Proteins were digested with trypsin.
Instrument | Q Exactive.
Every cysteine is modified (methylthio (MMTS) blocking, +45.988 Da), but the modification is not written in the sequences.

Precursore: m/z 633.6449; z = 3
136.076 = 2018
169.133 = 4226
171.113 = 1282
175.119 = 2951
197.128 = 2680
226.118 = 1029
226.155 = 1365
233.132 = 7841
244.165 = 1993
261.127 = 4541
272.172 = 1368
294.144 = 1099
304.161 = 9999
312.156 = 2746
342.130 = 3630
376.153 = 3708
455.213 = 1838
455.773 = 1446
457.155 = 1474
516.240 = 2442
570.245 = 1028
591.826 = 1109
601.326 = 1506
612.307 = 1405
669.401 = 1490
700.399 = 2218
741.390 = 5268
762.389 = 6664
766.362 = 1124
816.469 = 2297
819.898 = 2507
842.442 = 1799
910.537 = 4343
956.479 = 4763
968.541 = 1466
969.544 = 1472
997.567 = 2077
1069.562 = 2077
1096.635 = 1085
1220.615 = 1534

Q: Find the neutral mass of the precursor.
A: 1897.913 Da, calculated as (m/z − 1.00728) × 3.

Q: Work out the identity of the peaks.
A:
ion	m/z
y1	175.119
y2	304.161
y4	516.240
y6	741.390
y7	842.442
y8	956.479
y9	1069.562
y10++	591.826
y13++	762.389
y14++	819.898
b2	261.127
b3	376.153
b2-CH4SO	197.128
b3-CH4SO	312.156
b7-CH4SO	766.362
a2	233.132
p-CH4SO+++	612.307
internal PK	226.155
internal DPE	342.130
internal LDPE	455.213
internal DPED	457.155

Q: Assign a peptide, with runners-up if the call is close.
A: M(+15.99)LDPEDLINTPKPDER (confidence 99%)

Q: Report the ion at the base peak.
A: Peak at m/z 304.161, assigned y2: the last 2 residues (ER), charge 1+.

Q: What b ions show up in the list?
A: b2 and b3.

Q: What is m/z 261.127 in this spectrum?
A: m/z 261.127 corresponds to b2, i.e. the first 2 residues (ML), charge 1+.

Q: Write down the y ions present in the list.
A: y1, y2, y4, y6, y7, y8, y9, y10, y13 and y14.